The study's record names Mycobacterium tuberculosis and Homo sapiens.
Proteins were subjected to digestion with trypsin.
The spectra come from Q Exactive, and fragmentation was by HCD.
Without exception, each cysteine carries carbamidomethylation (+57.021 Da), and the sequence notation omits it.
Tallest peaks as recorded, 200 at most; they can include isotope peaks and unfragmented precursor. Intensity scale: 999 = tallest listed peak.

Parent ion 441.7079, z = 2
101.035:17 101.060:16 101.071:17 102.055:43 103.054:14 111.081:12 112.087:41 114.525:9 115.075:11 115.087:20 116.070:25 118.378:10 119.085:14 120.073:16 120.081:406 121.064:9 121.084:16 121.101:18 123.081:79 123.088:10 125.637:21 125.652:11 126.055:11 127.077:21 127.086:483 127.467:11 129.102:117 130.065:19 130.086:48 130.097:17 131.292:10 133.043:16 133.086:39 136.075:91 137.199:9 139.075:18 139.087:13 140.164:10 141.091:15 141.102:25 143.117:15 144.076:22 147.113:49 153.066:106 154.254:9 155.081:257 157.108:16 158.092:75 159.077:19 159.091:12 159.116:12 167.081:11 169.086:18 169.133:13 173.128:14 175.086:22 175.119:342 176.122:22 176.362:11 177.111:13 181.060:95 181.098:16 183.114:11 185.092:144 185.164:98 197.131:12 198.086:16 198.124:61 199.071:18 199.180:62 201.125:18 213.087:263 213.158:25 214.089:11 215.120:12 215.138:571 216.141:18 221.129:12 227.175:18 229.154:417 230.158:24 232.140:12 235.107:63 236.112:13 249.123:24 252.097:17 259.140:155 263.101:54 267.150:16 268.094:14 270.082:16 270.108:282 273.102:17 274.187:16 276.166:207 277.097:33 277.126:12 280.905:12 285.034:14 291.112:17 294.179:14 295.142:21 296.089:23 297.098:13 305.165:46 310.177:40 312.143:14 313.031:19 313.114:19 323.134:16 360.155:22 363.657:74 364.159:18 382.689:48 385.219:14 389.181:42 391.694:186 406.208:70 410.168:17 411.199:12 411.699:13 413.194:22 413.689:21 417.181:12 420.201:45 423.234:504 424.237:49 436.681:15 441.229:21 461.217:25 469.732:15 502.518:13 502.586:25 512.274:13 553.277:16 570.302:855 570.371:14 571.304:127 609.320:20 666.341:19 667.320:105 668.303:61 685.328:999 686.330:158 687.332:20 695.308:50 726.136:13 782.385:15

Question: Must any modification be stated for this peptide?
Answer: Yes. To be listed: carbamylation on the N-terminus.

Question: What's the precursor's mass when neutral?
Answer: Computed: 881.401 Da. Method: (m/z − 1.00728) × 2.

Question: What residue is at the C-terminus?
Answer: Arginine, R.

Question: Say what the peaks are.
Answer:
175.119  y1 +R
276.166  y2 +T
423.234  y3 +F
570.302  y4 +F
685.328  y5 +D
782.385  y6 +P
391.694  y6++
101.035  b1 +(carb)-G
198.086  b2 +P
313.114  b3 +D
157.108  y1-H2O
158.092  y1-NH3
259.140  y2-NH3
406.208  y3-NH3
553.277  y4-NH3
667.320  y5-H2O
668.303  y5-NH3
382.689  y6-H2O++
185.092  internal PD-CO
213.087  internal PD
221.129  internal FT-CO
235.107  internal DF-CO
249.123  internal FT
263.101  internal DF
267.150  internal FF-CO
295.142  internal FF
360.155  internal PDF
410.168  internal DFF
112.087  imm. R-NH3
120.081  imm. F
121.084  imm. F 13C
176.122  y1 13C
214.089  internal PD 13C
236.112  internal DF-CO 13C
424.237  y3 13C
571.304  y4 13C
686.330  y5 13C
687.332  y5 13C2

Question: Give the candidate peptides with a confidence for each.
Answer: (carb)-GPDFFTR, probability 85%

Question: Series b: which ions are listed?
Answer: b1, b2 and b3.

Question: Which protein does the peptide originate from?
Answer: Azurocidin (AZU1, P20160, Homo sapiens), residues 225 to 231.